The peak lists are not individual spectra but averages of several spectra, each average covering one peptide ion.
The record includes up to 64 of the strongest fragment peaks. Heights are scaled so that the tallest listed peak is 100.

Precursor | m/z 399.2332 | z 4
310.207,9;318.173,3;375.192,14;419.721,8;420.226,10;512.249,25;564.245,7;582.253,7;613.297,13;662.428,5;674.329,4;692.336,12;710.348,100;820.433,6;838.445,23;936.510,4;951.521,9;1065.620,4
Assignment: IGYPVLIKPTHGGGGK
Match confidence: fairly high
Also possible: none in contention
Formula: C74H120N20O19; Calculated mass: 1592.9039 Da
Ion assignments:
310.207,9 (internal PVL);318.173,3 (y(4));375.192,14 (y(5));419.721,8 (y(9)^2+);420.226,10 (unknown);512.249,25 (y(6));564.245,7 (unknown);582.253,7 (unknown);613.297,13 (y(7));662.428,5 (unknown);674.329,4 (unknown);692.336,12 (y(8)-H2O);710.348,100 (y(8));820.433,6 (y(9)-H2O);838.445,23 (y(9));936.510,4 (unknown);951.521,9 (y(10));1065.620,4 (b(10)-NH3)

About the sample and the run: Sample origin: Zea mays. Fragmentation by CID.